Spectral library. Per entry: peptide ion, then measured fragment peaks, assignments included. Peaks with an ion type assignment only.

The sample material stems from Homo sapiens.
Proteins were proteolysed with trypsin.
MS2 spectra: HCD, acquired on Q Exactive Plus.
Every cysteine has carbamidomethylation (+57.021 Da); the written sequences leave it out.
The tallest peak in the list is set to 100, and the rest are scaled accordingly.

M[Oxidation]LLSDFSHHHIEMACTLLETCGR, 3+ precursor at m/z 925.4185
[110.071, 25] immonium H
[197.128, 10] b2-CH4SO
[233.132, 69] a2
[261.127, 51] b2
[310.214, 11] b3-CH4SO
[350.136, 14] int. SDF
[374.210, 53] b3
[493.218, 18] y4
[611.276, 23] b10²⁺
[622.264, 30] y5
[667.815, 8] b11²⁺
[732.346, 38] b12²⁺
[735.345, 49] y6
[797.864, 20] b13²⁺
[833.380, 19] b14²⁺
[848.426, 28] y7
[904.086, 44] p-CH4SO³⁺
[914.419, 19] y15²⁺
[919.424, 24] p-H2O³⁺
[949.476, 35] y8
[954.911, 13] b16-H2O²⁺
[1026.459, 17] y17²⁺
[1084.506, 14] b9
[1100.002, 28] y18²⁺
[1109.512, 44] y9
[1157.512, 23] y19²⁺
[1180.551, 25] y10
[1192.052, 16] b20²⁺
[1192.519, 20] y20-NH3²⁺
[1201.026, 100] y20²⁺
[1221.547, 11] b10
[1257.578, 60] y21²⁺
[1311.580, 28] y11
[1440.623, 37] y12
[1553.717, 13] y13
[1690.748, 9] y14
Conf.: 99%

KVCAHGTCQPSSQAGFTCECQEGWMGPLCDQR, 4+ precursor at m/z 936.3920
[120.080, 6] immonium F
[133.044, 11] immonium C(cam)
[155.082, 5] int. GP
[159.091, 47] immonium W
[175.120, 7] y1
[216.114, 5] int. GW-CO
[244.107, 4] int. GW
[303.177, 19] y2
[394.692, 14] y6²⁺
[418.205, 9] y3
[423.199, 13] y7²⁺
[488.721, 6] y8²⁺
[521.732, 16] b9²⁺
[578.235, 15] y4
[596.299, 5] b5
[721.316, 7] b13²⁺
[756.838, 13] b14²⁺
[757.342, 14] b14²⁺+i
[785.348, 11] b15²⁺
[785.851, 15] b15²⁺+i
[788.369, 34] y6
[845.394, 100] y7
[858.879, 15] b16²⁺
[861.016, 6] b23³⁺
[900.909, 6] b17-NH3²⁺
[909.414, 6] b17²⁺
[976.435, 51] y8
[989.422, 10] b18²⁺
[1042.459, 12] b9
[1053.940, 13] b19²⁺
[1133.963, 11] b20²⁺
[1162.517, 10] y9
[1219.537, 15] y10
[1262.503, 12] b22²⁺
[1291.026, 16] b23²⁺
[1291.533, 30] b23²⁺+i
[1348.589, 8] y11
Conf.: 99%

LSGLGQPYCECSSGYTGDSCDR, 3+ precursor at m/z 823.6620
[133.043, 19] immonium C(cam)
[136.075, 69] immonium Y
[159.077, 10] int. TG
[171.113, 8] int. GL
[175.120, 23] y1
[240.134, 16] b3-H2O
[258.145, 13] b3
[290.081, 10] int. CE
[343.235, 13] a4
[371.232, 10] b4
[405.655, 12] y7²⁺
[421.152, 12] int. PYC
[537.208, 30] y4
[538.301, 23] b6-H2O
[556.308, 44] b6
[652.234, 18] y5
[709.256, 89] y6
[810.298, 100] y7
[957.340, 25] y16²⁺
[957.843, 37] y16²⁺+i
[973.362, 19] y8
[1030.387, 44] y9
[1117.420, 27] y10
[1204.444, 19] y11
Conf.: 99%